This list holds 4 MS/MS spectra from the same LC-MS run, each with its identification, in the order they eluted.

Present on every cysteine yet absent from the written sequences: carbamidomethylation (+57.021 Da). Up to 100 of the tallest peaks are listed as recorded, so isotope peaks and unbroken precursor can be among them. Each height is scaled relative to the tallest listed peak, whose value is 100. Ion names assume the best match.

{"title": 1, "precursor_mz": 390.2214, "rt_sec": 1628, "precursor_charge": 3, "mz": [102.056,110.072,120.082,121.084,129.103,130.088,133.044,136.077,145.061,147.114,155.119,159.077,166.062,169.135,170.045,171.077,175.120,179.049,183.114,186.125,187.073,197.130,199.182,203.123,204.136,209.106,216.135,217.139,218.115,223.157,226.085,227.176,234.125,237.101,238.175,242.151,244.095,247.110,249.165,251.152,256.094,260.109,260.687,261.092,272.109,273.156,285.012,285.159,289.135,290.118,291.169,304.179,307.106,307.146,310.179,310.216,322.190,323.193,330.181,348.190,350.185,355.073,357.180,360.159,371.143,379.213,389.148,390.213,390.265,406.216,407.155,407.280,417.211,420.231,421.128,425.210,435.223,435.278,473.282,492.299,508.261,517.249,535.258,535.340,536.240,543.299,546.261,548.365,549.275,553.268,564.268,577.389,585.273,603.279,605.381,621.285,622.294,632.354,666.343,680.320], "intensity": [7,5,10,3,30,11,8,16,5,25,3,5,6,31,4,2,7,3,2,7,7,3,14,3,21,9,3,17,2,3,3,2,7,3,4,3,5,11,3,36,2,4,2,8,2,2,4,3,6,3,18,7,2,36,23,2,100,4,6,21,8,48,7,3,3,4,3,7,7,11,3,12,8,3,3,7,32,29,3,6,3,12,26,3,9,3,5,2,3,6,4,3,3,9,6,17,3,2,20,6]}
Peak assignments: 147.114 y1, 204.136 y2, 291.169 y3, 348.190 y4, 435.223 y5, 218.115 y5++, 564.268 y6, 621.285 y7, 251.152 b2, 322.190 b3, 435.278 b4, 548.365 b5, 605.381 b6, 129.103 y1-H2O, 130.088 y1-NH3, 186.125 y2-H2O, 273.156 y3-H2O, 330.181 y4-H2O, 417.211 y5-H2O, 546.261 y6-H2O, 603.279 y7-H2O, 304.179 b3-H2O, 223.157 a2, 407.280 a4, 577.389 a6, 145.061 internal-SG, 159.077 internal-GE-CO, 187.073 internal-GE, 199.182 internal-II-CO, 209.106 internal-HA, 227.176 internal-II, 102.056 imm. E, 110.072 imm. H, 323.193 b3 isotope, 622.294 y7 isotope
Best match: IHAIIGESGSGK
Est. probability: 90%
Mods: none; Molecular formula: C50H85N15O17; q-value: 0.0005

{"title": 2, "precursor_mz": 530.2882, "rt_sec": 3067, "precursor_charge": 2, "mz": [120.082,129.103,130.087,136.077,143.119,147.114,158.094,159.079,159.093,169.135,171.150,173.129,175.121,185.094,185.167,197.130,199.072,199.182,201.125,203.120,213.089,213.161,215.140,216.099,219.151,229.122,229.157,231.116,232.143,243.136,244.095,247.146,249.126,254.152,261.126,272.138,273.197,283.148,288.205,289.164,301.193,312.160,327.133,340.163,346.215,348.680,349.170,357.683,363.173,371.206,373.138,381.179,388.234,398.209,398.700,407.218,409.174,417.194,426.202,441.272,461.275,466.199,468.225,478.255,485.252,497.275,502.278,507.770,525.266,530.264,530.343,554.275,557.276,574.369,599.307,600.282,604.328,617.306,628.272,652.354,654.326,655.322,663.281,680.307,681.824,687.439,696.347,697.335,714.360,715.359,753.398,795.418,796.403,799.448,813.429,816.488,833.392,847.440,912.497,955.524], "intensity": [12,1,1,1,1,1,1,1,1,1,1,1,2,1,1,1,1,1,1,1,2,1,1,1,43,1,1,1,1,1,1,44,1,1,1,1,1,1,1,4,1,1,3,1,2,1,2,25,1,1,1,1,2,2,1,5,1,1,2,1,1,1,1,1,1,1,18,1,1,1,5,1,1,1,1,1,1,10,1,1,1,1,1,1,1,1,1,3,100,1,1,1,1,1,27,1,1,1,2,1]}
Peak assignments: 175.121 y1, 232.143 y2, 289.164 y3, 388.234 y4, 502.278 y5, 617.306 y6, 714.360 y7, 357.683 y7++, 813.429 y8, 407.218 y8++, 912.497 y9, 247.146 b2, 346.215 b3, 158.094 y1-NH3, 272.138 y3-NH3, 371.206 y4-NH3, 485.252 y5-NH3, 600.282 y6-NH3, 696.347 y7-H2O, 697.335 y7-NH3, 348.680 y7-H2O++, 349.170 y7-NH3++, 795.418 y8-H2O, 796.403 y8-NH3, 398.209 y8-H2O++, 654.326 b6-H2O, 753.398 b7-H2O, 219.151 a2, 169.135 internal-VP-CO, 185.094 internal-PD-CO, 197.130 internal-VP, 213.089 internal-PD, 312.160 internal-VPD, 327.133 internal-PDN, 426.202 internal-VPDN, 120.082 imm. F, 715.359 y7 isotope
Best match: FVVPDNVGGR
Est. probability: 99%
Mods: none; Molecular formula: C47H74N14O14; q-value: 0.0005

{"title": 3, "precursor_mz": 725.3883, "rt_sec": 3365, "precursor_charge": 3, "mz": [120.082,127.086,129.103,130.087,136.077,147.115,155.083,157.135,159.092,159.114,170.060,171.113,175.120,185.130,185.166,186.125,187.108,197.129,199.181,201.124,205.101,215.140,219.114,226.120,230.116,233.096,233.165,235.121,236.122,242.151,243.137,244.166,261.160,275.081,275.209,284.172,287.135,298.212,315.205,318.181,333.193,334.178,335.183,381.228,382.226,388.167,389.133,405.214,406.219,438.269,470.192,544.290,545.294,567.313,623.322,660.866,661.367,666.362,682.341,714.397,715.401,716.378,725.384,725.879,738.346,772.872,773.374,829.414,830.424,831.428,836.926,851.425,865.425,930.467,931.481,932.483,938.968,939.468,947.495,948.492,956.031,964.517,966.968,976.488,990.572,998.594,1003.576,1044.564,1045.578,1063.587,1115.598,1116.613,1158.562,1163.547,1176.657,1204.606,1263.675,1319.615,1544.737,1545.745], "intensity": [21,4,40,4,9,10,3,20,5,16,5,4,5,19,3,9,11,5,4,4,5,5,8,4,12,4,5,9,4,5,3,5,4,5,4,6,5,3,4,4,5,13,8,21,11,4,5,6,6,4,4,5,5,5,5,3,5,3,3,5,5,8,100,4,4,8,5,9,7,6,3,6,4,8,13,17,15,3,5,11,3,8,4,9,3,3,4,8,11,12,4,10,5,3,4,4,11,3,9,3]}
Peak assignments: 147.115 y1, 275.209 y2, 438.269 y3, 567.313 y4, 682.341 y5, 829.414 y6, 976.488 y7, 1204.606 y9, 1319.615 y10, 1544.737 y12, 772.872 y12++, 836.926 y13++, 865.425 y14++, 938.968 y15++, 185.130 b2, 298.212 b3, 129.103 y1-H2O, 130.087 y1-NH3, 930.467 y15-NH3++, 157.135 a2, 725.384 p+++, 318.181 internal-IFG, 333.193 internal-FGK, 470.192 internal-PQDE, 120.082 imm. F, 136.077 imm. Y, 773.374 y12++ isotope, 830.424 y6 isotope, 831.428 y6 2nd isotope, 939.468 y15++ isotope, 1545.745 y12 isotope
Best match: ALIFGKPQDEVFFDEYKK
Est. probability: 90%
Mods: none; Molecular formula: C104H152N22O29; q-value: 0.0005

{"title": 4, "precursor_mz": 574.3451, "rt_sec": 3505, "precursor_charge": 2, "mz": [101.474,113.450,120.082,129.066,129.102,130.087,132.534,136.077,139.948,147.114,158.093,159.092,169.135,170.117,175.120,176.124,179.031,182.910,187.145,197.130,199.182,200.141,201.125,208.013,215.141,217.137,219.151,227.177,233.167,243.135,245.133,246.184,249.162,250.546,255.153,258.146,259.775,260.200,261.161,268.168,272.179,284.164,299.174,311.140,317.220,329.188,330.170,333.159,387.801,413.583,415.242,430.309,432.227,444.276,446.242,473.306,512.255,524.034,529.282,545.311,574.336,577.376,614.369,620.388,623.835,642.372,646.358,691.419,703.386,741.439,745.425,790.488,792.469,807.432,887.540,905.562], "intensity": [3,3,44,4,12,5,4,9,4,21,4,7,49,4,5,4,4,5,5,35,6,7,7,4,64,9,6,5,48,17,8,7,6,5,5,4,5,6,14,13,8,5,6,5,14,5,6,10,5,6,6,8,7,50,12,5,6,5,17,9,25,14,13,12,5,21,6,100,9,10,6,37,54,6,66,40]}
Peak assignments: 147.114 y1, 260.200 y2, 317.220 y3, 430.309 y4, 577.376 y5, 691.419 y6, 792.469 y7, 905.562 y8, 243.135 b2, 129.102 y1-H2O, 130.087 y1-NH3, 887.540 y8-H2O, 444.276 y8-H2O++, 215.141 a2, 199.182 internal-IL-CO, 227.177 internal-IL, 233.167 internal-FL-CO, 261.161 internal-FL, 329.188 internal-LTN, 432.227 internal-NFLG, 120.082 imm. F
Best match: EILTNFLGIK
Est. probability: 99%
Mods: none; Molecular formula: C54H90N12O15; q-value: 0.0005

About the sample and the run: Digestion was done with trypsin. Instrument = Orbitrap Fusion Lumos; fragmentation = HCD.